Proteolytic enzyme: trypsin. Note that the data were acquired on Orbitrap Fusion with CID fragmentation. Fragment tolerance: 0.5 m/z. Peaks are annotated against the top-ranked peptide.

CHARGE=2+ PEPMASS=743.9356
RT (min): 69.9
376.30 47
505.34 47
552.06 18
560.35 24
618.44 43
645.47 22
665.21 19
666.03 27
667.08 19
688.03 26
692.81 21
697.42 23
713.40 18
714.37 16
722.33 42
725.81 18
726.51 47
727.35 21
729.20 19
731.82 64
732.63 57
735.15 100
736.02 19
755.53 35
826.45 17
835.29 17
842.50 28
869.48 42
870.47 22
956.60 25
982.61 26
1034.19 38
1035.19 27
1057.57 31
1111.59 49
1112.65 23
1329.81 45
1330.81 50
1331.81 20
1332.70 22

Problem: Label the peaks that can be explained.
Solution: 376.30 = y(1); 505.34 = y(2); 618.44 = y(3); 755.53 = y(4); 842.50 = y(5); 956.60 = y(6); 1057.57 = y(7); 645.47 = b(4); 869.48 = b(6); 982.61 = b(7); 1111.59 = b(8); 735.15 = p-H2O^2; 870.47 = b(6) iso1; 1112.65 = b(8) iso1

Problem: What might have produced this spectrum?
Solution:
1) [TMT6plex]-SLTNSHLEK[TMT6plex], near certain

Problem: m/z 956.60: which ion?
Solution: The m/z 956.60 peak is y(6), meaning the last 6 residues (NSHLEK), charge 1+.